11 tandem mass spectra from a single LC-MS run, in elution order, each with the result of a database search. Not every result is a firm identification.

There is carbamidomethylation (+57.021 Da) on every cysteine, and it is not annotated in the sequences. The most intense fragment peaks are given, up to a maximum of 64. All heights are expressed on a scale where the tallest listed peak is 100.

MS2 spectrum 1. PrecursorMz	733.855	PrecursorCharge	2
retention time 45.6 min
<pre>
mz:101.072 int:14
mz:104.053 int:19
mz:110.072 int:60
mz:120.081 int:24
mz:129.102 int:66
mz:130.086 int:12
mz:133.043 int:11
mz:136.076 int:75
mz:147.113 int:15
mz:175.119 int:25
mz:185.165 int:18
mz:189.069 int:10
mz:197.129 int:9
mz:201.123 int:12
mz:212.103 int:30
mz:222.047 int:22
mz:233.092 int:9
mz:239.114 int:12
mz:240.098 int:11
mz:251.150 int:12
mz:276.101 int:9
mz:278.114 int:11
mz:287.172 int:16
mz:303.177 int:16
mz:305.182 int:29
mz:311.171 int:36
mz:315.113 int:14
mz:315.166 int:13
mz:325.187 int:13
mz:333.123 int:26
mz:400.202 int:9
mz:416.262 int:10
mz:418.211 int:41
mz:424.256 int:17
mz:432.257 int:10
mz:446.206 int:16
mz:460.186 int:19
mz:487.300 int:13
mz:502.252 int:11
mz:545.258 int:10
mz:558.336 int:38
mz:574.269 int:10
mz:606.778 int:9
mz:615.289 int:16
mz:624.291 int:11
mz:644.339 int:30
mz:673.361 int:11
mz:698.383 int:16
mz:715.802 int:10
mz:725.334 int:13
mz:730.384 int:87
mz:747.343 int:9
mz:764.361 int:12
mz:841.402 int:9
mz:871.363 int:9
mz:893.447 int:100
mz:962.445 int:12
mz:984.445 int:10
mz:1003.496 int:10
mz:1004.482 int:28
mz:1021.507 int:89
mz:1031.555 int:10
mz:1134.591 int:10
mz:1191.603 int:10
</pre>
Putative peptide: MGSGIQYGDAALRQ - 0.99
Modifications: none | Explained intensity: 50% | Cleavages seen: 11 of 13 | Source protein: Ras-related protein Rab-4A (RAB4A, P20338) | Taxon: Homo sapiens
Peaks accounted for:
303.177 → y2
416.262 → y3
487.300 → y4
558.336 → y5
673.361 → y6
730.384 → y7
893.447 → y8
1021.507 → y9
1134.591 → y10
1191.603 → y11
189.069 → b2
276.101 → b3
333.123 → b4
446.206 → b5
574.269 → b6
1003.496 → y9-18
1004.482 → y9-17
502.252 → y9-18^2
315.113 → b4-18
418.211 → a5
315.166 → internal GSGI
101.072 → imm. Q
104.053 → imm. M
136.076 → imm. Y

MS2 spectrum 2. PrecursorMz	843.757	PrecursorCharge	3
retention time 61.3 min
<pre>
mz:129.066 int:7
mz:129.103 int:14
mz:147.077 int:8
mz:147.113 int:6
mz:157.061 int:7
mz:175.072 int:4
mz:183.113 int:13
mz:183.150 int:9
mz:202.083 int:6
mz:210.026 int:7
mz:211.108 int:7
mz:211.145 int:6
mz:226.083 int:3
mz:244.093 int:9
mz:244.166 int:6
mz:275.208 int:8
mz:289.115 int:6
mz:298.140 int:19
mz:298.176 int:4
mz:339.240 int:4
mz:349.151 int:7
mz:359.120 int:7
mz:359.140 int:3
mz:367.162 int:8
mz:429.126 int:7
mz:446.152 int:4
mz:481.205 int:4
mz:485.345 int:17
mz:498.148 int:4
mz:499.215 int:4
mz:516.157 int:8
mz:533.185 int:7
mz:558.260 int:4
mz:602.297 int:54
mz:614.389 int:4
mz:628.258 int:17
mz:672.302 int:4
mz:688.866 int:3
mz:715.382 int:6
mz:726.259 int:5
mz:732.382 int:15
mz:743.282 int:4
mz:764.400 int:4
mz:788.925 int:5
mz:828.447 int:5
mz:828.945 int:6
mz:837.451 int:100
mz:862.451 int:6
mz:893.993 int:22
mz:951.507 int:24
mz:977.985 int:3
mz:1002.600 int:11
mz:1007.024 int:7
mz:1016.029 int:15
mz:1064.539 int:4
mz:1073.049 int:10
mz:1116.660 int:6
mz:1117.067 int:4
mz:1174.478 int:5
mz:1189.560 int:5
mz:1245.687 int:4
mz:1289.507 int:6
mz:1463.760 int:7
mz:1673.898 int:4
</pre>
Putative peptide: [Gln->pyro-Glu]-QVSSNEDLPISMENPYKEPLKK - 0.99
Modifications: cyclisation to pyroglutamate on the N-terminus | Explained intensity: 75% | Cleavages seen: 16 of 21 | Source protein: Small ribosomal subunit protein bS18m (MRPS18C, Q9Y3D5) | Taxon: Homo sapiens
Peaks accounted for:
147.113 → y1
275.208 → y2
485.345 → y4
614.389 → y5
1002.600 → y8
1245.687 → y10
688.866 → y11^2
1463.760 → y12
732.382 → y12^2
788.925 → y13^2
1673.898 → y14
837.451 → y14^2
893.993 → y15^2
951.507 → y16^2
1016.029 → y17^2
1073.049 → y18^2
211.108 → b2
298.140 → b3
499.215 → b5
628.258 → b6
743.282 → b7
129.103 → y1-18
828.447 → y14-18^2
828.945 → y14-17^2
1007.024 → y17-18^2
1064.539 → y18-17^2
367.162 → b4-18
481.205 → b5-18
726.259 → b7-17
183.113 → a2
147.077 → internal SS-28
157.061 → internal SS-18
175.072 → internal SS
183.150 → internal LP-28
202.083 → internal SN
211.145 → internal LP
226.083 → internal NE-18
244.093 → internal NE
289.115 → internal SSN
298.176 → internal PIS
339.240 → internal PLK
359.120 → internal NED
446.152 → internal SNED
558.260 → internal PISME
672.302 → internal PISMEN

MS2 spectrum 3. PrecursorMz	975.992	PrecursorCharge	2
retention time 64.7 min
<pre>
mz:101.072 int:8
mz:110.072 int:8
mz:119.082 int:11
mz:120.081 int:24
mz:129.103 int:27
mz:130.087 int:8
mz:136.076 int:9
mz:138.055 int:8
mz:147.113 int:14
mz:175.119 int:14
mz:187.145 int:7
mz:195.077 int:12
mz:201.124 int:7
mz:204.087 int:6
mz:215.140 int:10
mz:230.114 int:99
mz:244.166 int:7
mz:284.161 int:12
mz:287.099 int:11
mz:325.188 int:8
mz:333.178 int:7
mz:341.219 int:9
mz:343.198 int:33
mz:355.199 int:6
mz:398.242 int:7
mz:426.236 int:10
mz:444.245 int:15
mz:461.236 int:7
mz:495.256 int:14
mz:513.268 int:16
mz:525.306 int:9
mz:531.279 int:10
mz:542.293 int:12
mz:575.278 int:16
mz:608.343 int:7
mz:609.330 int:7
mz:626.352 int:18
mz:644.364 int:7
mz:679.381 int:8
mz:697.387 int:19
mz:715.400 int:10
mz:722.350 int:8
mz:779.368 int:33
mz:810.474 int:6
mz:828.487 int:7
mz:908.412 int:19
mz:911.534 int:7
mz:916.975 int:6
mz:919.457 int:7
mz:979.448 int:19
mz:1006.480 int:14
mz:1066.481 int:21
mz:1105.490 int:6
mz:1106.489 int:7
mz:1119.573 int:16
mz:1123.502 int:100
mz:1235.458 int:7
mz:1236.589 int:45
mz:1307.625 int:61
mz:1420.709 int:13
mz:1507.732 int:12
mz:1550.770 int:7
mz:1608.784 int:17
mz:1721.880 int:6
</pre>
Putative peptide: TQITSIAIGSAEGFNQADK - 0.99
Modifications: none | Explained intensity: 76% | Cleavages seen: 16 of 18 | Source protein: Cytoplasmic dynein 1 heavy chain 1 (DYNC1H1, Q14204) | Taxon: Homo sapiens
Peaks accounted for:
147.113 → y1
333.178 → y3
461.236 → y4
575.278 → y5
722.350 → y6
779.368 → y7
908.412 → y8
979.448 → y9
1066.481 → y10
1123.502 → y11
1236.589 → y12
1307.625 → y13
1420.709 → y14
1507.732 → y15
1608.784 → y16
1721.880 → y17
230.114 → b2
343.198 → b3
444.245 → b4
531.279 → b5
644.364 → b6
715.400 → b7
828.487 → b8
129.103 → y1-18
130.087 → y1-17
1105.490 → y11-18
325.188 → b3-18
426.236 → b4-18
513.268 → b5-18
626.352 → b6-18
697.387 → b7-18
810.474 → b8-18
187.145 → internal IT-28
201.124 → internal SI
215.140 → internal IT
101.072 → imm. Q
120.081 → imm. F
1106.489 → y11-18 13C

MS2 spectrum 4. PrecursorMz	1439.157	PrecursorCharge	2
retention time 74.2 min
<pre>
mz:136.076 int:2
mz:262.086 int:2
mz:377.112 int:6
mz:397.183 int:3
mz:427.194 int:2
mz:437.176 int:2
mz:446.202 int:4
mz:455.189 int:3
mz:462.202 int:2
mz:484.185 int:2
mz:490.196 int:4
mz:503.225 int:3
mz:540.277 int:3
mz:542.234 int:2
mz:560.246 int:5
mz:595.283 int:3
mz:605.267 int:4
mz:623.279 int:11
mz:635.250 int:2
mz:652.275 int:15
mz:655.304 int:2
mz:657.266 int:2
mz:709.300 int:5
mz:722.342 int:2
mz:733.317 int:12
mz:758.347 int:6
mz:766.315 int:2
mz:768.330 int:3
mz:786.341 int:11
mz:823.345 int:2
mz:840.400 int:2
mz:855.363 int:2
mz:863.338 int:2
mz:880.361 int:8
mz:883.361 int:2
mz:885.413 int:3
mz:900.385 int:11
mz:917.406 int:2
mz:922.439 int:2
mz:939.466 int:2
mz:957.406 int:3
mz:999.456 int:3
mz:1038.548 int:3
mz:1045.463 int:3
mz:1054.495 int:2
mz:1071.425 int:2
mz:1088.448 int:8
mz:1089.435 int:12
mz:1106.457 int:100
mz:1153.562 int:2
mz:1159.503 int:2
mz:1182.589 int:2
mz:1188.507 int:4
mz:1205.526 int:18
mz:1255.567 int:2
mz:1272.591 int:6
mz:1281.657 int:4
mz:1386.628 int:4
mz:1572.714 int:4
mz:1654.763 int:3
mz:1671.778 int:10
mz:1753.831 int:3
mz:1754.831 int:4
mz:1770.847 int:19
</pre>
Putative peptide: TCDIKDPSQNINWVVPEGGGGPAYNGM at M+1 - 0.90
Modifications: only the fixed ones | Explained intensity: 77% | Cleavages seen: 18 of 26 | Source protein: Electron transfer flavoprotein-ubiquinone oxidoreductase, mitochondrial (ETFDH, Q16134) | Taxon: Homo sapiens
Peaks accounted for:
484.185 → y4
652.275 → y6
709.300 → y7
766.315 → y8
823.345 → y9
880.361 → y10
1106.457 → y12
1205.526 → y13
262.086 → b2
377.112 → b3
490.196 → b4
733.317 → b6
917.406 → b8
1045.463 → b9
1159.503 → b10
1272.591 → b11
1386.628 → b12
1572.714 → b13
1671.778 → b14
1770.847 → b15
635.250 → y6-17
863.338 → y10-17
1088.448 → y12-18
1089.435 → y12-17
1188.507 → y13-17
900.385 → b8-17
1255.567 → b11-17
1654.763 → b14-17
1753.831 → b15-17
462.202 → a4
427.194 → internal PSQN
446.202 → internal PAYN
455.189 → internal PEGGGG
503.225 → internal PAYNG
540.277 → internal PSQNI
136.076 → imm. Y
1754.831 → b15-17 13C

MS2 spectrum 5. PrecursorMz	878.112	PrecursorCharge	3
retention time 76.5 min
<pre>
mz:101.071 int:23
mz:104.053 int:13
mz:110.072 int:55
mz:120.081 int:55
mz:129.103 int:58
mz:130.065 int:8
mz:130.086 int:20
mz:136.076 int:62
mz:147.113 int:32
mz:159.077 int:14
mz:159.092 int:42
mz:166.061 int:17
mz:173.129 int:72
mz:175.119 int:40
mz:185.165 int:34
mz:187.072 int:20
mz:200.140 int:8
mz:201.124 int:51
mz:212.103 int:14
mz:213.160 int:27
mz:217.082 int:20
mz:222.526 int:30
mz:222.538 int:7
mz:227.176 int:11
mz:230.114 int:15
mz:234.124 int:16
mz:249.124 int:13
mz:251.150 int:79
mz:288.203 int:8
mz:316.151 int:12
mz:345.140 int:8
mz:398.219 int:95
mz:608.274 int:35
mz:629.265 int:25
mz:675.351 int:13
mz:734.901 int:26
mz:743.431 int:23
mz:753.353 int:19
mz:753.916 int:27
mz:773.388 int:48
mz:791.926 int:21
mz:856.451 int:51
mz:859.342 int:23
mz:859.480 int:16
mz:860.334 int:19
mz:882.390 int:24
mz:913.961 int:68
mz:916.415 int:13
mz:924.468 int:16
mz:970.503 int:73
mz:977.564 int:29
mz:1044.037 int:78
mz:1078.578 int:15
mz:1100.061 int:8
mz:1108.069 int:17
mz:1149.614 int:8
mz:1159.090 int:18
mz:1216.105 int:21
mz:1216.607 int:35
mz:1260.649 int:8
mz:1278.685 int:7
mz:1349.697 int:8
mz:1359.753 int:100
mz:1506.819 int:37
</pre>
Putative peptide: TVDTQFIDENPELFQLRPAQNR at M+1 - 0.90
Modifications: none | Explained intensity: 33% | Cleavages seen: 9 of 21 | Source protein: Pyruvate carboxylase, mitochondrial (PC, P11498) | Taxon: Homo sapiens
Peaks accounted for:
175.119 → y1
734.901 → y12^2
791.926 → y13^2
856.451 → y14^2
913.961 → y15^2
970.503 → y16^2
1044.037 → y17^2
1216.105 → y20^2
201.124 → b2
316.151 → b3
173.129 → a2
345.140 → internal DTQ
101.071 → imm. Q
120.081 → imm. F
1216.607 → y20^2 13C

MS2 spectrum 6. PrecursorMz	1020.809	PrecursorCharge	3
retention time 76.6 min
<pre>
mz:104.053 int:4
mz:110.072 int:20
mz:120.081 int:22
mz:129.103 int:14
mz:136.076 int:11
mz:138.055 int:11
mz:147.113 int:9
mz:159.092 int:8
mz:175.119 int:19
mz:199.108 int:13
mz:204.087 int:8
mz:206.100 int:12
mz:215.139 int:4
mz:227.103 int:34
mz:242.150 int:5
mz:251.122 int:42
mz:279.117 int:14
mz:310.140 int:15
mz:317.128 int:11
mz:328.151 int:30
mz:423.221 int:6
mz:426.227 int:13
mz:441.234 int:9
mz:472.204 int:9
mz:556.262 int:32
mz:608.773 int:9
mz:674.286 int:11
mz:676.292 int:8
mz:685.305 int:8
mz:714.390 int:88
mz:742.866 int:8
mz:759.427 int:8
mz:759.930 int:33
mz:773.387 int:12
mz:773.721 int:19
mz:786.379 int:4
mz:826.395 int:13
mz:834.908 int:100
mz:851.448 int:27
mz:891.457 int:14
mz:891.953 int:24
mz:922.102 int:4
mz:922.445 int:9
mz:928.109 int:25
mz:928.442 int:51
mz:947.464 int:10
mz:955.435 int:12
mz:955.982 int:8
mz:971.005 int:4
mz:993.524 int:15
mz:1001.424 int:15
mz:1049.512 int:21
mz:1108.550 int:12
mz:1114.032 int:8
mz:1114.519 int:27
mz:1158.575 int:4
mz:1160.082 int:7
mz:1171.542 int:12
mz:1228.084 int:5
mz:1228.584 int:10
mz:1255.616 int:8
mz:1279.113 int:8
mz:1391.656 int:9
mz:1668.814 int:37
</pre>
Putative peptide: MFPETLDEGMQIPSTQFDAAHPTNVQR - 0.99
Modifications: none | Explained intensity: 74% | Cleavages seen: 15 of 26 | Source protein: Catenin beta-1 (CTNNB1, P35222) | Taxon: Homo sapiens
Peaks accounted for:
175.119 → y1
714.390 → y6
851.448 → y7
426.227 → y7^2
993.524 → y9
1108.550 → y10
1255.616 → y11
742.866 → y13^2
786.379 → y14^2
1668.814 → y15
834.908 → y15^2
891.457 → y16^2
1049.512 → y19^2
1114.032 → y20^2
1171.542 → y21^2
1228.084 → y22^2
1391.656 → y25^2
928.109 → y25^3
279.117 → b2
826.395 → y15-17^2
251.122 → a2
199.108 → internal PT
215.139 → internal TL
227.103 → internal PE
242.150 → internal QI
310.140 → internal PET-18
317.128 → internal GMQ
328.151 → internal PET
441.234 → internal PETL
556.262 → internal PETLD
676.292 → internal PSTQFD
685.305 → internal PETLDE
104.053 → imm. M
110.072 → imm. H
120.081 → imm. F
891.953 → y16^2 13C
928.442 → y25^3 13C
1228.584 → y22^2 13C

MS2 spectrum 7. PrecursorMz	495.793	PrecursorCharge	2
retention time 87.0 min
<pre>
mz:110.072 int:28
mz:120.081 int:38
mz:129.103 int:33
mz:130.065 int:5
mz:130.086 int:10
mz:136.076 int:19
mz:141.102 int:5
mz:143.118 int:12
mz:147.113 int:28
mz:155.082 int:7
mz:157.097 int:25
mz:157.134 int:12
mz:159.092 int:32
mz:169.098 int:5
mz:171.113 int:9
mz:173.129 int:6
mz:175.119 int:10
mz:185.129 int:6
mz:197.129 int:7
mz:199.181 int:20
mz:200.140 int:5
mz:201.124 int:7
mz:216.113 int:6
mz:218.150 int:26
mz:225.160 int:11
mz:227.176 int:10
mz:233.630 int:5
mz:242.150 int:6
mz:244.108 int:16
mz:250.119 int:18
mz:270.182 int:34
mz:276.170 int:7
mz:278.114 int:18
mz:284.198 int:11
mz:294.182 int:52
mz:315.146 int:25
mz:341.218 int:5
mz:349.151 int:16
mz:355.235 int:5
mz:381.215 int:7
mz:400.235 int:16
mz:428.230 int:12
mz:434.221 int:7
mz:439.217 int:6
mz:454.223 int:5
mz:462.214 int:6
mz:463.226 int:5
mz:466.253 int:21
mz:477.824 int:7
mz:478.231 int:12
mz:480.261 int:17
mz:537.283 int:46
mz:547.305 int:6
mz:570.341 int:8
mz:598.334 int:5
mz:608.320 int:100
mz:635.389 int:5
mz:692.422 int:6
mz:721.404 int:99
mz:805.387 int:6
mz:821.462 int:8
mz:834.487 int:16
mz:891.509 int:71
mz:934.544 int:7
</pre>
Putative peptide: VGILAGWFK - 0.99
Modifications: none | Explained intensity: 69% | Cleavages seen: 8 of 8 | Source protein: Protein Smaug homolog 2 (SAMD4B, Q5PRF9) | Taxon: Homo sapiens
Peaks accounted for:
147.113 → y1
294.182 → y2
480.261 → y3
537.283 → y4
608.320 → y5
721.404 → y6
834.487 → y7
891.509 → y8
157.097 → b2
270.182 → b3
130.086 → y1-17
276.170 → y2-18
129.103 → a2
143.118 → internal GI-28
157.134 → internal LA-28
171.113 → internal GI
185.129 → internal LA
199.181 → internal IL-28
216.113 → internal GW-28
227.176 → internal IL
242.150 → internal LAG
244.108 → internal GW
284.198 → internal GIL
315.146 → internal AGW
355.235 → internal GILA
428.230 → internal LAGW
462.214 → internal AGWF
120.081 → imm. F
159.092 → imm. W

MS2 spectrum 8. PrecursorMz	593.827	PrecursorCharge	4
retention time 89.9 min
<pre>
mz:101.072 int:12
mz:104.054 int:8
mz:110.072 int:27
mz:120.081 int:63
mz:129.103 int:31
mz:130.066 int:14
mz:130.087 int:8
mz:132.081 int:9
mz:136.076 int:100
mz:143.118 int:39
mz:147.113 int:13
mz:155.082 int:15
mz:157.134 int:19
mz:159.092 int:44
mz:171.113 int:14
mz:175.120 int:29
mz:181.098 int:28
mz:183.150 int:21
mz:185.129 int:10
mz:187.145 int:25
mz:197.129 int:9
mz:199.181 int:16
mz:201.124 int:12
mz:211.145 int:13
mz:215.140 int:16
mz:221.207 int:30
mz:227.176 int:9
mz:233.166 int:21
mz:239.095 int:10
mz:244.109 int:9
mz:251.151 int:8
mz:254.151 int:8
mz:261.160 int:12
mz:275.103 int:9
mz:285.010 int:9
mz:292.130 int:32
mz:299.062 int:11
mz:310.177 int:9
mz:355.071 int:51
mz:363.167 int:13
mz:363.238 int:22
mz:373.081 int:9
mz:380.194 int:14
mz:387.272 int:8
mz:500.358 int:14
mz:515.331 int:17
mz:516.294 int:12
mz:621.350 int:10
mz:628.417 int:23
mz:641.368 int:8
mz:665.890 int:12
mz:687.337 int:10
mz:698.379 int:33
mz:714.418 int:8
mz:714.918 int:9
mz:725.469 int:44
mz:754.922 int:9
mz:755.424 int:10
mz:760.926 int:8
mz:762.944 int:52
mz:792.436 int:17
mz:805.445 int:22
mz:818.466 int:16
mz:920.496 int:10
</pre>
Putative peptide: YQALGWQPPHFAHLPLLLNR at M+1 - 0.90
Modifications: none | Explained intensity: 57% | Cleavages seen: 9 of 19 | Source protein: Nondiscriminating glutamyl-tRNA synthetase EARS2, mitochondrial (EARS2, Q5JPH6) | Taxon: Homo sapiens
Peaks accounted for:
175.120 → y1
515.331 → y4
628.417 → y5
725.469 → y6
363.238 → y6^2
665.890 → y11^2
714.418 → y12^2
762.944 → y13^2
292.130 → b2
363.167 → b3
818.466 → y14-17^2
275.103 → b2-17
143.118 → internal LG-28
157.134 → internal AL-28
171.113 → internal LG
183.150 → internal LP-28
185.129 → internal AL
199.181 → internal LL-28
211.145 → internal LP
227.176 → internal LL
244.109 → internal GW
251.151 → internal HL
687.337 → internal PPHFAH
101.072 → imm. Q
110.072 → imm. H
120.081 → imm. F
136.076 → imm. Y
159.092 → imm. W
714.918 → y12^2 13C

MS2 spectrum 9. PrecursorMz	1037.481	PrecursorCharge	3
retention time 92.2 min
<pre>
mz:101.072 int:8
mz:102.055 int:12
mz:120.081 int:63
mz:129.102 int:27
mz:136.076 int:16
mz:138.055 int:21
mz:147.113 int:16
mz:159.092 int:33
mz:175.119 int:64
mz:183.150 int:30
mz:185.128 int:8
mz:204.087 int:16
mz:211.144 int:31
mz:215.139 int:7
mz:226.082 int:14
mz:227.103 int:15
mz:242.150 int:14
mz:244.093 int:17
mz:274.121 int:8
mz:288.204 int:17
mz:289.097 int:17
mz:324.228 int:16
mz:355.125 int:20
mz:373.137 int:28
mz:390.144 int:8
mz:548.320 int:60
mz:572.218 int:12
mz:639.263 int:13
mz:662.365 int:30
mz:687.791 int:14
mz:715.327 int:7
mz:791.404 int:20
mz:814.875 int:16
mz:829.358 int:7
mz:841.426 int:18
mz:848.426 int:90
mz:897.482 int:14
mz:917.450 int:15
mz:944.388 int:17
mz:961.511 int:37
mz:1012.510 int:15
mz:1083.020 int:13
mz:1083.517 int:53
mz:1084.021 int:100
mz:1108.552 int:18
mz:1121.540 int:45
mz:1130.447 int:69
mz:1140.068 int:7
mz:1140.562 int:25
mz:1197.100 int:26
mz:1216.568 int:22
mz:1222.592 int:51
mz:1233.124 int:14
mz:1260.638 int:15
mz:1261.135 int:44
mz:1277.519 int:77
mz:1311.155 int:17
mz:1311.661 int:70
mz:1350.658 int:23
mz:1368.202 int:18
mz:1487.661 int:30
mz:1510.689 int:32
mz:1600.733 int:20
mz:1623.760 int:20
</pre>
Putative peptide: NRQN[Deamidated]WEDADFPILCQTCLGENPYIR - 0.35; N[Deamidated]RQNWEDADFPILCQTCLGENPYIR - 0.35; NRQ[Deamidated]NWEDADFPILCQTCLGENPYIR - 0.20
The site of the modification is ambiguous.
Source protein: Pre-mRNA-splicing factor RBM22 (RBM22, Q9NW64) | Taxon: Homo sapiens
Peaks accounted for (first sequence):
175.119 → y1
288.204 → y2
548.320 → y4
662.365 → y5
791.404 → y6
848.426 → y7
961.511 → y8
1121.540 → y9
1222.592 → y10
1350.658 → y11
1510.689 → y12
1623.760 → y13
917.450 → y15^2
1084.021 → y18^2
829.358 → b6
944.388 → b7
1130.447 → b9
1277.519 → b10
639.263 → b10^2
687.791 → b11^2
1487.661 → b12
1600.733 → b13
183.150 → internal PI-28
211.144 → internal PI
244.093 → internal QN[Deamidated]
274.121 → internal LC
289.097 → internal CQ
324.228 → internal PIL
390.144 → internal CQT
101.072 → imm. Q
102.055 → imm. E
120.081 → imm. F
136.076 → imm. Y
159.092 → imm. W

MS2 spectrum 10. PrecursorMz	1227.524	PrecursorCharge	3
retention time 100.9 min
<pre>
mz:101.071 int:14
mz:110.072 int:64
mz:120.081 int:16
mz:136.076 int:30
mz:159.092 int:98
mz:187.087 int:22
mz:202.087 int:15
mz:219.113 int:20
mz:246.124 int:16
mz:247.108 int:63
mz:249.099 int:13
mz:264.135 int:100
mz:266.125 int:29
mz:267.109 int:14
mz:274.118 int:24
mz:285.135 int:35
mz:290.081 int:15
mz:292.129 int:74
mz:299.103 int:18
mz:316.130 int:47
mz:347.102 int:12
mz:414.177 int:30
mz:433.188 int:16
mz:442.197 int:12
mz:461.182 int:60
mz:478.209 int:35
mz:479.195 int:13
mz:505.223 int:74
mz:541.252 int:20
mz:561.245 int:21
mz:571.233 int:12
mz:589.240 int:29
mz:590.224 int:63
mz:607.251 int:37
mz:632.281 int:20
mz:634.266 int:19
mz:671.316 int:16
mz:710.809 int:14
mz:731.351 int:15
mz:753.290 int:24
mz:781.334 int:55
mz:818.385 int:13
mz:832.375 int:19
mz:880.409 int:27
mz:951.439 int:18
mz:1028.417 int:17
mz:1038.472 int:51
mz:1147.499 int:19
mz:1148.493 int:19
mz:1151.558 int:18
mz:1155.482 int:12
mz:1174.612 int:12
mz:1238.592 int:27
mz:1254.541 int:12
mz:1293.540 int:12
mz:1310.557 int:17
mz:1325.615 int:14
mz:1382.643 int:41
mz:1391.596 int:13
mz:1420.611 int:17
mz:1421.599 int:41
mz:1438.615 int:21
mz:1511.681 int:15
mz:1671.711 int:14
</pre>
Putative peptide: QYWEYQFQHQPSQEECEGSSLSAVFEHFAM at M+1 - 0.90
Modifications: only the fixed ones | Explained intensity: 84% | Cleavages seen: 18 of 29 | Source protein: Vitronectin (VTN, P04004) | Taxon: Homo sapiens
Peaks accounted for:
505.223 → y4
634.266 → y5
781.334 → y6
880.409 → y7
951.439 → y8
1038.472 → y9
1151.558 → y10
1238.592 → y11
1325.615 → y12
1382.643 → y13
1511.681 → y14
1671.711 → y15
1391.596 → y24^2
292.129 → b2
478.209 → b3
607.251 → b4
1310.557 → b9
1438.615 → b10
274.118 → b2-18
461.182 → b3-17
589.240 → b4-18
590.224 → b4-17
753.290 → b5-17
1028.417 → b7-17
1155.482 → b8-18
1293.540 → b9-17
1420.611 → b10-18
1421.599 → b10-17
710.809 → b10-18^2
101.071 → a1
264.135 → a2
219.113 → internal FA
249.099 → internal EH-18
266.125 → internal QH
267.109 → internal EH
285.135 → internal HF
290.081 → internal EC
316.130 → internal WE
347.102 → internal CEG
414.177 → internal FEH
442.197 → internal PSQE
479.195 → internal YWE
541.252 → internal QFQH
561.245 → internal FEHF
571.233 → internal PSQEE
110.072 → imm. H
120.081 → imm. F
136.076 → imm. Y
159.092 → imm. W

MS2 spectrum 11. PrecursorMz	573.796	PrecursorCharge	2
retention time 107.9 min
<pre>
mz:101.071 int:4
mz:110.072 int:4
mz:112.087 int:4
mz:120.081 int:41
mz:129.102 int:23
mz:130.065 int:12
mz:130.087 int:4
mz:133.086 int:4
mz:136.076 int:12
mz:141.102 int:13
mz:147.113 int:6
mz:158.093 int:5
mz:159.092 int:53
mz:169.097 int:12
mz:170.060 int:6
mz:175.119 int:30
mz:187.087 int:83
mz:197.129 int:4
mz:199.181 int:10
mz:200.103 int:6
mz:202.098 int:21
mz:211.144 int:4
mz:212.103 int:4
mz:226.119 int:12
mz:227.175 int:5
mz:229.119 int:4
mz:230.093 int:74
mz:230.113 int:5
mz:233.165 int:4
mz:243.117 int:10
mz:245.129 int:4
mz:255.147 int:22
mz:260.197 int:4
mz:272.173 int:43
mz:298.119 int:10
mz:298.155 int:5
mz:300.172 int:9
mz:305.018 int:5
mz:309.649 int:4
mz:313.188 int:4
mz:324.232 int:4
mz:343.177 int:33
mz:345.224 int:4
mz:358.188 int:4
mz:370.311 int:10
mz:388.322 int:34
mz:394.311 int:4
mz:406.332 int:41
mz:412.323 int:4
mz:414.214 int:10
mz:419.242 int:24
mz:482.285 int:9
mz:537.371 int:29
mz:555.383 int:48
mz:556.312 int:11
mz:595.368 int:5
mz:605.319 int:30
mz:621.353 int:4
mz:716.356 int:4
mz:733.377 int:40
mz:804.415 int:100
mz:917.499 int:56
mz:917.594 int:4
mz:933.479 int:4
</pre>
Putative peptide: [Carbamyl]-WLAQWFPR - 0.99
Modifications: carbamylation on the N-terminus | Explained intensity: 55% | Cleavages seen: 7 of 7 | Source protein: CDGSH iron-sulfur domain-containing protein 3, mitochondrial (CISD3, P0C7P0) | Taxon: Homo sapiens
Peaks accounted for:
175.119 → y1
272.173 → y2
419.242 → y3
605.319 → y4
733.377 → y5
804.415 → y6
917.499 → y7
230.093 → b1
343.177 → b2
414.214 → b3
158.093 → y1-17
255.147 → y2-17
716.356 → y5-17
202.098 → a1
200.103 → internal AQ
245.129 → internal FP
313.188 → internal LAQ
101.071 → imm. Q
112.087 → imm. R-17
120.081 → imm. F
159.092 → imm. W

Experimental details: The biological material was derived from Homo sapiens. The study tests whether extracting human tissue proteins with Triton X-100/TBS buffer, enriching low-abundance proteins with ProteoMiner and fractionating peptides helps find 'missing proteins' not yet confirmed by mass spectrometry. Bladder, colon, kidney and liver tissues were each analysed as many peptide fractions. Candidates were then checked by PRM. Recorded for this sample: material: kidney tissue; method: LC-MS/MS, Q Exactive HF. The fragmentation method was HCD.